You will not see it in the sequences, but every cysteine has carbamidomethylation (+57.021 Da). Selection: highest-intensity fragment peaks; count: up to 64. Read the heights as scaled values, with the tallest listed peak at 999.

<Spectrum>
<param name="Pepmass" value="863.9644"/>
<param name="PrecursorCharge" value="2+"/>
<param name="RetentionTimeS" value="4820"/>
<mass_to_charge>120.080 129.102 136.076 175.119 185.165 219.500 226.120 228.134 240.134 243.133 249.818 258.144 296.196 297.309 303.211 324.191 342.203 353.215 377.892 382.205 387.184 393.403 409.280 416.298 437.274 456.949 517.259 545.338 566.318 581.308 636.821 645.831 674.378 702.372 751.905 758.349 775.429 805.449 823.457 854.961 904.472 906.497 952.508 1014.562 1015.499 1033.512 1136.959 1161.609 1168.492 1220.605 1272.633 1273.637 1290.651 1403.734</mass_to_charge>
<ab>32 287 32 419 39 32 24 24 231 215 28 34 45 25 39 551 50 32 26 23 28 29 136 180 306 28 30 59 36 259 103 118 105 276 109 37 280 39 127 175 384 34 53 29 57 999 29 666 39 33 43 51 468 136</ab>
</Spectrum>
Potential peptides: {"(pyro)-QIVLEKEETEELKR": "99%"}
Precursor mass error: -0.4 ppm | Backbone bonds with an ion: 12 of 13 | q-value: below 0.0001 | Observed mass: 1725.914 Da
Fragment annotation:
y1 175.12
y2 303.21
y3 416.30
y4 545.34
y5 674.38
y6 775.43
y7 904.47
y8 1033.51
y8^2 517.26
y9 1161.61
y9^2 581.31
y10 1290.65
y10^2 645.83
y11 1403.73
y11^2 702.37
y12^2 751.91
b3 324.19
b4 437.27
b5 566.32
b7 823.46
y8-18 1015.50
y10-18 1272.63
y10-18^2 636.82
b7-18 805.45
a3 296.20
a4 409.28
parent-18^2 854.96
int. EK-18 240.13
int. LE 243.13
int. EK 258.14
int. VLE 342.20
int. EKE 387.18
y10-18 isotope 1273.64

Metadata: The sample was sourced from Mus musculus. The study asks how Anks3 mediates cilia-dependent polycystin signaling in the kidney. Anks3 was immunoprecipitated from primary kidney cell cultures of an inducible Pkd1 conditional mouse line, with (Pkd1 knockout) or without (wild type) in vitro doxycycline induction, three mice each. The Anks3 interactors and phosphorylation changes were compared by label-free proteomics. Sample conditions: strain: Pkd1 flox/flox; Pax8rtTA; TetOCre; material: primary kidney cell culture; extract: anti-Anks3 immunoprecipitate, 75 kDa gel band. The enzyme used for digestion was trypsin. Recorded on Q Exactive Plus.